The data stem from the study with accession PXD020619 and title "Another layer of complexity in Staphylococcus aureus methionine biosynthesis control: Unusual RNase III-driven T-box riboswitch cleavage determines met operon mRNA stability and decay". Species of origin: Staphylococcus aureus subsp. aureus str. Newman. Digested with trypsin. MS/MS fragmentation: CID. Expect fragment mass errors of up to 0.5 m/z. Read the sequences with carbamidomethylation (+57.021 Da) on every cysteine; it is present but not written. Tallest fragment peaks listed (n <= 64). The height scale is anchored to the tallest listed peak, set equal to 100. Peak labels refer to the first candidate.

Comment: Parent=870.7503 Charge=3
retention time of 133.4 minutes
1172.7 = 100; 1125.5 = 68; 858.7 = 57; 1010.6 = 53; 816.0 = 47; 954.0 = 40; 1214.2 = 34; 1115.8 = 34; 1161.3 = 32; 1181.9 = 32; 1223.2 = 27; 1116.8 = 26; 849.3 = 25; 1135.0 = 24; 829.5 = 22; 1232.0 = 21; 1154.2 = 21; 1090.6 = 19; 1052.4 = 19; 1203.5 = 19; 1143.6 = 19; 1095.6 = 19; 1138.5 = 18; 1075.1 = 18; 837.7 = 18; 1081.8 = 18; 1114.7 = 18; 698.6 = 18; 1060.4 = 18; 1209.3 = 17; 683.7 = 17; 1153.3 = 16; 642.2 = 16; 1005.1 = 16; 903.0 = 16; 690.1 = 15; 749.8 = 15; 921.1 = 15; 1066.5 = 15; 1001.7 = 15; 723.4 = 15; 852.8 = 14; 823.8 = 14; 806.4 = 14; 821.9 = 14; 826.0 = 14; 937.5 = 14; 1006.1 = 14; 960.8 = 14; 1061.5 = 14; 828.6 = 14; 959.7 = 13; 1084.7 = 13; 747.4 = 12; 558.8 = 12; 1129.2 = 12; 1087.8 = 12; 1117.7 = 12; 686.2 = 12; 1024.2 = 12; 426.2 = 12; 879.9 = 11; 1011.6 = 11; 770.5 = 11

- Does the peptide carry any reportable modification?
  Yes, as follows: a heavy SILAC label on K12.

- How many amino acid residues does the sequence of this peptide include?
  Number of residues: 22.

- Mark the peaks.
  [(1172.7, "b20-H2O++"), (1125.5, "y19++ or b19++"), (1010.6, "y17++"), (954.0, "y16++"), (1161.3, "y20++"), (1181.9, "b20++"), (1075.1, "y18++"), (1084.7, "y9"), (686.2, "b6-H2O")]

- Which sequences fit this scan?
  ECATEITEVEDK[Label:13C(6)15N(2)]LQQIHSEITE
ID confidence: secure, 99%
Could also be: none in contention

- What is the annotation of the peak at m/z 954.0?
  It is y16++ at m/z 954.0: the last 16 residues (TEVEDKLQQIHSEITE), charge 2+.

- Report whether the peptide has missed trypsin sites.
  No missed sites.